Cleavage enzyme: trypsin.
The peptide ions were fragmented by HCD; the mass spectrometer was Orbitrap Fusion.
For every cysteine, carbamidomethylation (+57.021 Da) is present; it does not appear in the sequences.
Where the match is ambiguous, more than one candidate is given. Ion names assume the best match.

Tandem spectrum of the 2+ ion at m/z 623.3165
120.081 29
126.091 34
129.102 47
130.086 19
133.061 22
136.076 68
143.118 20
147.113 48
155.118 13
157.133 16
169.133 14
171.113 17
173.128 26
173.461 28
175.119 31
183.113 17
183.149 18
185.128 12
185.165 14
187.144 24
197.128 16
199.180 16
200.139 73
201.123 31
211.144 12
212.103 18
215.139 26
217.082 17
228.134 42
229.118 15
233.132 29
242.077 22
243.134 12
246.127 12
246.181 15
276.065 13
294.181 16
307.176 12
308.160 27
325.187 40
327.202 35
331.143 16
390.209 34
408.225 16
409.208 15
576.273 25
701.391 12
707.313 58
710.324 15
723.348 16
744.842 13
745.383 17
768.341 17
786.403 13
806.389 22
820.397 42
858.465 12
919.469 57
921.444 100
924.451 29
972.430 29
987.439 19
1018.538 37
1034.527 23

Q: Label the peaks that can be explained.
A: 175.119 (y1), 212.103 (b2), 307.176 (b3-H2O), 308.160 (b3-NH3), 325.187 (b3), 390.209 (y4), 408.225 (b4-H2O), 409.208 (b4-NH3), 576.273 (y6), 707.313 (y7), 820.397 (y8), 921.444 (y9), 1034.527 (y10)

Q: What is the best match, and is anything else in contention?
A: NPITIMADSGAR
Probability correct: 0.99
Alternatives: nothing close

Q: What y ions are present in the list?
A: y1, y4, y6, y7, y8, y9 and y10.